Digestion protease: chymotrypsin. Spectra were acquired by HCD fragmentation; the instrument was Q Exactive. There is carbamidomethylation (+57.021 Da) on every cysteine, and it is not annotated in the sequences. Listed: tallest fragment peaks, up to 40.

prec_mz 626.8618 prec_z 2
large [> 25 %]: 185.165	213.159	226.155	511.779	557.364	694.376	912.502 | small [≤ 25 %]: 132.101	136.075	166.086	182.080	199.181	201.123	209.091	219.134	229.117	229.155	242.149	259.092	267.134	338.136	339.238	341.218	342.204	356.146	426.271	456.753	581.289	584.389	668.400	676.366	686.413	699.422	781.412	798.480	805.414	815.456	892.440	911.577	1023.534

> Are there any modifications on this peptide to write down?
No, there is none to report.

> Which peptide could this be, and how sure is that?
VLQPEEPKISL
Chance of being right: 99%

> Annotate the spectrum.
y8 = 912.50, y5 = 557.36, a2 = 185.17, y9-18(2+) = 511.78, b2 = 213.16, int(PEEPKI) = 694.38, int(PK) = 226.16, b3 = 341.22, int(PEEPK) = 581.29, y8(2+) = 456.75, y9-17 = 1023.53, y2 = 219.13, y2-18 = 201.12, int(LQ) = 242.15, int(PEE) = 356.15, int(PKI) = 339.24, int(PKIS) = 426.27, y1 = 132.10, y6 = 686.41, int(PEE-18) = 338.14, int(EE) = 259.09, y6-18 = 668.40, y7 = 815.46

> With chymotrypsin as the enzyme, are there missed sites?
The chain stayed uncut after L2, which makes 1.

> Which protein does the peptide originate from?
Calsyntenin-1 (Clstn1, Q9EPL2), residues 647 to 657.

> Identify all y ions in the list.
y1, y2, y5, y6, y7 and y8.